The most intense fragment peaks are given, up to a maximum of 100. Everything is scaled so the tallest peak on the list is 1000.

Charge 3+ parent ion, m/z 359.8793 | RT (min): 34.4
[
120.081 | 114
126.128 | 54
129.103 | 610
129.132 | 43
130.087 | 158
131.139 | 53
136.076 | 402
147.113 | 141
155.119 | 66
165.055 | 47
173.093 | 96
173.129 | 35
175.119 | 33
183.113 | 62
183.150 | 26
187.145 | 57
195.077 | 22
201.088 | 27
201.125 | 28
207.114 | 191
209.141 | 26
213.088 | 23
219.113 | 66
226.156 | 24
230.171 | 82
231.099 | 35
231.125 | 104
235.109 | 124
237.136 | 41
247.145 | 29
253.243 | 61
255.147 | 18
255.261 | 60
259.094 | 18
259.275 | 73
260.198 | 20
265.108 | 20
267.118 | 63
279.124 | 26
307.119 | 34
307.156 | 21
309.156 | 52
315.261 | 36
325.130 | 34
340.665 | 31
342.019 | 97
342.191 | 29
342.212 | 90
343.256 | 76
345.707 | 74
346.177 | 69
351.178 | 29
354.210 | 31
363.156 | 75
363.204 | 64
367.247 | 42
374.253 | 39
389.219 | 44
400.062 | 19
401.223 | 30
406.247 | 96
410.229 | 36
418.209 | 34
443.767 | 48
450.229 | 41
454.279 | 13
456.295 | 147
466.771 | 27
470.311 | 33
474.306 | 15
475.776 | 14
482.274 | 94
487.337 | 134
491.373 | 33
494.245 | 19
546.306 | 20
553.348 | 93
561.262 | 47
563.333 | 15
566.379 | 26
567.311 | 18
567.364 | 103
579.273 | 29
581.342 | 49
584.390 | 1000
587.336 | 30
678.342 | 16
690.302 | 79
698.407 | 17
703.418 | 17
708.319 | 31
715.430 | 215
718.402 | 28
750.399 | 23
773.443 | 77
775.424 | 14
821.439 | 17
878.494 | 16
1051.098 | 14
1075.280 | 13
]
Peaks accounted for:
147.113 → y1+ +K
374.253 → y3+ +RA
487.337 → y4+ +L
584.390 → y5+ +P
715.430 → y6+ +M
878.494 → y7+ +Y
363.204 → b3+ +KAY
494.245 → b4+ +M
129.103 → y1-H2O+
130.087 → y1-NH3+
201.125 → y2-NH3+
470.311 → y4-NH3+
567.364 → y5-NH3+
698.407 → y6-NH3+
183.113 → b2-NH3+
346.177 → b3-NH3+
367.247 → internal PLR
136.076 → imm(Y)
Best hit: KAYMPLRAK (confidence 99%)
Elemental formula: C49H84N14O11S | Theoretical neutral mass: 1076.6165 Da | Cleavages seen: 6 of 8 | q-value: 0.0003 | Protein: PHD finger protein 19 (PHF19, Q5T6S3) | Position in protein: 480-488

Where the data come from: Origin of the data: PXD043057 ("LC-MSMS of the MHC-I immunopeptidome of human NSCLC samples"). The analysed material came from Homo sapiens. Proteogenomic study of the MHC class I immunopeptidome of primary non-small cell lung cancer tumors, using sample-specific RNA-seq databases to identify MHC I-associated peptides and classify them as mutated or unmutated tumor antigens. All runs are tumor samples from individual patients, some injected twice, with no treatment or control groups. Experimental condition: material: lung tumor tissue; clinical group: non-small cell lung carcinoma; extract: MHC class I immunoprecipitation (W6/32), eluted peptides. The workflow contained no protease digestion step. The spectra were recorded on orbitrap.